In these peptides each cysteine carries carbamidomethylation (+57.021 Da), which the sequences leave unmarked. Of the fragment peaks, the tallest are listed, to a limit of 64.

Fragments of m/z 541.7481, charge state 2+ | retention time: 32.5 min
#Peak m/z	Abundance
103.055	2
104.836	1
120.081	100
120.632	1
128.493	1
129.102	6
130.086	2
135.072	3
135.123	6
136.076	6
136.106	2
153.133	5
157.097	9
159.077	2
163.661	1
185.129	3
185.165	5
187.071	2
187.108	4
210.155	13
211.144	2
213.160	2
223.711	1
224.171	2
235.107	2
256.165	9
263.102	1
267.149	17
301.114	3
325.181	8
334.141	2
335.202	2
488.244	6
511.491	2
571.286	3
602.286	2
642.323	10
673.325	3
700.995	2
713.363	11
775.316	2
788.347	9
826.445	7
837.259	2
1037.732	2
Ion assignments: {"y1 +K[Label:13C(6)]": 153.13, "y2 +G": 210.16, "y3 +D": 325.18, "y4 +Y": 488.24, "y5 +N": 602.29, "y6 +A": 673.33, "y7 +D": 788.35, "y1-18": 135.12, "y1-17": 136.11, "a2": 267.15, "internal DA-28": 159.08, "internal DA": 187.07, "internal FD-28": 235.11, "internal FD": 263.10, "internal DAN": 301.11, "internal FDA": 334.14, "imm(F)": 120.08, "imm(Y)": 136.08}
Likeliest peptide: FFDANYDGK[Label:13C(6)] 99%
Modified residues: a heavy SILAC label on K9 | Chemical formula: C44[13C]6H65N11O16 | Calculated mass: 1081.4812 Da | Precursor error: +0.4 ppm | Explained intensity: 66% | Cleavages seen: 7 of 8 | Observed mass: 1081.482 Da

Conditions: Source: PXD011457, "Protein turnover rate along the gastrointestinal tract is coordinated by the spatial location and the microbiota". organism=Mus musculus. The study measures protein turnover and expression of intestinal epithelial cell proteins in mice by in vivo stable isotope labelling over time. Five intestinal segments are compared, and germ-free mice are compared with conventionally raised mice. Protease used: trypsin. Frag. method: HCD.